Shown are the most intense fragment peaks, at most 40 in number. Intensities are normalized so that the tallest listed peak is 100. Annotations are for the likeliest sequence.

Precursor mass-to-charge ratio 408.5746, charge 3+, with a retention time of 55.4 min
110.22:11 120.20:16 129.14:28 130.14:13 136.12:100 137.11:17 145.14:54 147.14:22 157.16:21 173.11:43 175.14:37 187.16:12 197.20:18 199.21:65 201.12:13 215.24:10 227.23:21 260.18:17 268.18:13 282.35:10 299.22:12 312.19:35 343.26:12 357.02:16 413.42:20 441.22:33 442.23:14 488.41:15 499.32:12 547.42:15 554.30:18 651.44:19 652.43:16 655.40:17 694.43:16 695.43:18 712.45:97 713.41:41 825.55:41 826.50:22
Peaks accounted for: 175.14 -> y1 | 312.19 -> y2 | 441.22 -> y3 | 554.30 -> y4 | 655.40 -> y5 | 712.45 -> y6 | 357.02 -> y6++ | 825.55 -> y7 | 413.42 -> y7++ | 499.32 -> y9++ | 227.23 -> b2 | 694.43 -> y6-H2O | 199.21 -> a2 | 110.22 -> H immonium | 713.41 -> y6 isotope | 826.50 -> y7 isotope
Hits:
* LLTALGTIEHR (prob. 99%)
Monoisotopic mass: 1222.7034 Da; Error: -1.1 ppm; Matched intensity: 49%; Bonds covered: 8 of 10; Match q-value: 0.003; Neutral mass: 1222.702 Da; Cleavage: one end was not made by the enzyme

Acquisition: Peptides were generated by digestion with trypsin. Acquisition details: instrument Orbitrap Fusion, fragmentation HCD. Low-resolution MS/MS; allow 0.5 m/z on fragment masses.